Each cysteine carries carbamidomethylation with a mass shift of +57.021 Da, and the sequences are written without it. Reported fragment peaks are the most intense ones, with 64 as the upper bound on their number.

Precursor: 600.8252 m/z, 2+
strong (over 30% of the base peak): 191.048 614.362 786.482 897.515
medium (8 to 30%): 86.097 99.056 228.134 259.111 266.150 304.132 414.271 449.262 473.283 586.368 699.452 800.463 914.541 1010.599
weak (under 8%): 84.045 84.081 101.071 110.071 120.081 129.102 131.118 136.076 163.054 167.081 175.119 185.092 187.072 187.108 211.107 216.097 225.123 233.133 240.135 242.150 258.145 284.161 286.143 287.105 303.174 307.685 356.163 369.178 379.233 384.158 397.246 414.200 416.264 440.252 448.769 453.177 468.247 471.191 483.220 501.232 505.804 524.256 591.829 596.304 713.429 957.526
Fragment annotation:
y1 +R	175.119
y6	614.362
y6++	307.685
y7 +V	713.429
y8 +S	800.463
y9 +P	897.515
y9++	449.262
y10 +L	1010.599
y10++	505.804
b1 +[Carbamyl]-M[Oxidation]	191.048
b2 +L	304.132
y9-H2O++	440.252
b2-CH4SO	240.135
a1	163.054
int. PS-H2O	167.081
int. PS	185.092
int. SV	187.108
int. PSV-H2O	266.150
int. PSV	284.161
int. LPSV	397.246
immonium L/I	86.097
Call: [Carbamyl]-M[Oxidation]LPSVPATAVR [confident]
Elemental formula: C51H89N15O16S | Calculated monoisotopic mass: 1199.6332 Da | Error: +2.2 ppm | Intensity explained: 61% | Backbone bonds with an ion: 6 of 10 | Protein match: Zinc finger MYM-type protein 4 (ZMYM4, Q5VZL5) | Protein positions: 328-338 | Protein's organism: Homo sapiens

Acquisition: This one is from Homo sapiens. Recorded for this sample: strain: U2OS; treatment: hydroxyurea; time: 2 h; extract: His10-SUMO-2 conjugate purification (denaturing). Digestion of the proteins employed trypsin. For these spectra the fragmentation method was HCD.